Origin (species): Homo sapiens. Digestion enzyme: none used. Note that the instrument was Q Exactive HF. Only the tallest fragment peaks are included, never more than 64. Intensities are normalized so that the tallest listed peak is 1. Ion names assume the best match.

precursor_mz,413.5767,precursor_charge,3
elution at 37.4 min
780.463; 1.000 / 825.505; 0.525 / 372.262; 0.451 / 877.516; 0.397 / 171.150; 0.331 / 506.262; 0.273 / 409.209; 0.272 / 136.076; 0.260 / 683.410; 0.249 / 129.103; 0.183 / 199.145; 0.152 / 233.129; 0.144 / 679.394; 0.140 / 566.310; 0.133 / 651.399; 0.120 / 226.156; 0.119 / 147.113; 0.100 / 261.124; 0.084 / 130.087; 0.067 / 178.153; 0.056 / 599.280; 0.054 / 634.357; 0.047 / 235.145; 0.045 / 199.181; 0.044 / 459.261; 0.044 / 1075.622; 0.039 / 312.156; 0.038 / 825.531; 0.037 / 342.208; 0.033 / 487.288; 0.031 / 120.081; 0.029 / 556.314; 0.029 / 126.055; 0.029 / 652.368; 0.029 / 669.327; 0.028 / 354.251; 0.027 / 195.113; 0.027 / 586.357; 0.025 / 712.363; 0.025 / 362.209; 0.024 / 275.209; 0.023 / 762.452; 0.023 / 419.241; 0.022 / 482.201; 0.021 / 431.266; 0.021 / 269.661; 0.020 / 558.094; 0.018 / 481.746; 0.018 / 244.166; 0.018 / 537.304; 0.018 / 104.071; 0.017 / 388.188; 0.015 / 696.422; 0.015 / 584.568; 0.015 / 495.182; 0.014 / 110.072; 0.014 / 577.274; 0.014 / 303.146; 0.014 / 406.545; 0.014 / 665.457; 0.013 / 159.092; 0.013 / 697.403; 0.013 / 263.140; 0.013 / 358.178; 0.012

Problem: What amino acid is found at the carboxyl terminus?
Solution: Lysine (K)

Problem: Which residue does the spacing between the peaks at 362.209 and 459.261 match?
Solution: Subtraction gives 97.052, which matches the residue mass of proline (P) (97.053).

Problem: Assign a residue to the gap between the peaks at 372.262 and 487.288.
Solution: gap=115.026; residue=aspartate (D); residue mass=115.027

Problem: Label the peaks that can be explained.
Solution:
147.11 → y1 +K
275.21 → y2 +K
372.26 → y3 +P
487.29 → y4 +D
586.36 → y5 +V
683.41 → y6 +P
342.21 → y6²⁺
780.46 → y7 +P
877.52 → y8 +P
199.15 → b2 +VV
362.21 → b3 +Y
459.26 → b4 +P
556.31 → b5 +P
129.10 → y1-H2O
130.09 → y1-NH3
354.25 → y3-H2O
235.15 → y4-H2O²⁺
762.45 → y7-H2O
171.15 → a2
431.27 → a4
195.11 → internal PP
226.16 → internal PK
233.13 → internal YP-CO
261.12 → internal YP
263.14 → internal VY
312.16 → internal PVD
358.18 → internal YPP
409.21 → internal PPVD
506.26 → internal PPPVD
537.30 → internal PVDPK
634.36 → internal PPVDPK
136.08 → immonium Y

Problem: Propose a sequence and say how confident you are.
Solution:
- VVYPPPVDPKK | 99%

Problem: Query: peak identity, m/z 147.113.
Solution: m/z 147.113 corresponds to y1, i.e. the last residue (K), charge 1+.

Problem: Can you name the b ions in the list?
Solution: b2, b3, b4 and b5.

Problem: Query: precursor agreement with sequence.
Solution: m/z (calc) = 413.5763; error = +1.0 ppm.